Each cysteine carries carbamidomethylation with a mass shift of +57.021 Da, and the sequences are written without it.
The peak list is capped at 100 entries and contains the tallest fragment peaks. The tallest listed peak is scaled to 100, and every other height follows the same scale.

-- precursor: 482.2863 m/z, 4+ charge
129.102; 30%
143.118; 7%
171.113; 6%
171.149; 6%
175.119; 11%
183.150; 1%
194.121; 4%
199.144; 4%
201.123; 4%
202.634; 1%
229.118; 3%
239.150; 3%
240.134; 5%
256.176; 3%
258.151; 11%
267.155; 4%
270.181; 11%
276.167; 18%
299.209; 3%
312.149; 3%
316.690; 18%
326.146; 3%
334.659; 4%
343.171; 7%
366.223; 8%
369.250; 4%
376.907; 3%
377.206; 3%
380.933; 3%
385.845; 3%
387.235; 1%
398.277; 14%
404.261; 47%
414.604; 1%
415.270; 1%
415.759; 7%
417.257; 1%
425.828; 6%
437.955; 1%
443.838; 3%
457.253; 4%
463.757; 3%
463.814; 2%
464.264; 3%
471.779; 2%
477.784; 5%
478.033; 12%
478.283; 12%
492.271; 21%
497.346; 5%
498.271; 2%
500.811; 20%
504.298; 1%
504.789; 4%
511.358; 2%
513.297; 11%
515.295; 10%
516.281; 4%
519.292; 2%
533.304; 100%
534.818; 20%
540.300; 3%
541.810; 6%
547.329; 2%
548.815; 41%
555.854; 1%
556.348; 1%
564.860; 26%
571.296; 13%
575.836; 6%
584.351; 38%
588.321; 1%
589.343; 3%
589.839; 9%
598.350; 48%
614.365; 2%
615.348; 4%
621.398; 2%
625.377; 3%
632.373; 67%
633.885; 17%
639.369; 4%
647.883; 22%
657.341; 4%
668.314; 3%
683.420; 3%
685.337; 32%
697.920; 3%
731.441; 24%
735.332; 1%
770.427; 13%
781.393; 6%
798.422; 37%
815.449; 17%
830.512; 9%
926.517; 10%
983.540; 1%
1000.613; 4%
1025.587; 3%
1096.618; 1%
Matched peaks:
  175.119 y1 +R
  276.167 y2 +T
  404.261 y3 +K
  202.634 y3^2+
  533.304 y4 +E
  267.155 y4^2+
  632.373 y5 +V
  316.690 y5^2+
  731.441 y6 +V
  366.223 y6^2+
  830.512 y7 +V
  415.759 y7^2+
  1000.613 y9 +GI
  500.811 y9^2+
  564.860 y10^2+ +K
  376.907 y10^3+
  621.398 y11^2+ +L
  414.604 y11^3+
  256.176 b2 +VR
  457.253 b4 +NS
  571.296 b5 +N
  685.337 b6 +N
  343.171 b6^2+
  798.422 b7 +L
  926.517 b8 +K
  463.757 b8^2+
  983.540 b9 +G
  492.271 b9^2+
  1096.618 b10 +I
  548.815 b10^2+
  598.350 b11^2+ +V
  647.883 b12^2+ +V
  387.235 y3-17
  194.121 y3-17^2+
  515.295 y4-18
  516.281 y4-17
  258.151 y4-18^2+
  614.365 y5-18
  615.348 y5-17
  555.854 y10-18^2+
  556.348 y10-17^2+
  239.150 b2-17
  668.314 b6-17
  334.659 b6-17^2+
  781.393 b7-17
  540.300 b10-17^2+
  589.343 b11-18^2+
  589.839 b11-17^2+
  639.369 b12-17^2+
  657.341 a6
  770.427 a7
  477.784 parent-18^4+
  478.033 parent-17^4+
  143.118 int. GI-28
  171.113 int. GI
  171.149 int. VV-28
  199.144 int. VV
  201.123 int. VE-28
  229.118 int. VE
  270.181 int. GIV
  299.209 int. LKG
  369.250 int. GIVV
  398.277 int. KGIV
  478.283 parent-17^4+ M+1
Possible sequences:
1. VRNSNNLKGIVVVEKTR - 99%
Modified residues: none; Elemental formula: C82H148N28O25; Calculated monoisotopic mass: 1925.1170 Da; Error: -0.5 ppm; Residues whose order the peaks leave open: V1-R2, N3-S4

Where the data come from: The origin of the sample is Homo sapiens. The peptides come from proteins digested with trypsin. Fragmentation by HCD.